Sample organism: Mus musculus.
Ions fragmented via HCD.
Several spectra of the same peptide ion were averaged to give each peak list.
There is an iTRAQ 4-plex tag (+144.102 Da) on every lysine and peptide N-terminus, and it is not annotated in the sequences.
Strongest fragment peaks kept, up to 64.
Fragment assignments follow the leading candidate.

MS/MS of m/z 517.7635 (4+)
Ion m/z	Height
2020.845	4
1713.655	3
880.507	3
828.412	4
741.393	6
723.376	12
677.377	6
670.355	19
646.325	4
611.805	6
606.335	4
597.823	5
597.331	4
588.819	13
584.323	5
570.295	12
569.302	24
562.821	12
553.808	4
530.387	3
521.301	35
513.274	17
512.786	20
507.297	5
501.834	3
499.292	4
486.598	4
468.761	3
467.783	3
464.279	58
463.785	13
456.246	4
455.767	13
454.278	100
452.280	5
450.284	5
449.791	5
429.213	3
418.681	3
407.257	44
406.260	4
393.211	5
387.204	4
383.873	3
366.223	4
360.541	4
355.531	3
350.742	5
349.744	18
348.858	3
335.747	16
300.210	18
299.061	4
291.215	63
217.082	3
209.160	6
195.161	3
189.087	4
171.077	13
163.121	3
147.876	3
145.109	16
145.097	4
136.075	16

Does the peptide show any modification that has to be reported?
Yes, the following: phosphorylation on S3.

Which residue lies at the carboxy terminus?
Lysine, symbol K.

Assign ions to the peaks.
y2 = 454.278 | y1 = 291.215 | b6-H3PO4++ = 464.279 | b5-H3PO4++ = 407.257 | b7-H3PO4++ = 521.301 | y3 = 569.302 | y4 = 670.355 | b3-H3PO4++ = 300.210 | b4-H3PO4++ = 349.744 | b6++ = 513.274 | intact tag = 145.109 | Y immonium = 136.075 | int TS-H2O = 171.077 | y5-H2O = 723.376 | b7++ = 570.295 | y5 = 741.393 | b8-H2O++ = 611.805 | b1++ = 209.160 | y6 = 828.412 | int TS = 189.087 | b5++ = 456.246 | b2 = 530.387 | int TD = 217.082

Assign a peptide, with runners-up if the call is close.
KLS(+79.97)VDNNTSATDYK
How sure: 0.99
Also possible: nothing close

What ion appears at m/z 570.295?
The m/z 570.295 peak is b7++, meaning the first 7 residues (KLSVDNN), charge 2+.

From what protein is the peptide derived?
Supervillin (Svil, Q8K4L3), residues 855 to 868.

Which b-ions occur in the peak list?
b1, b2, b5, b6 and b7.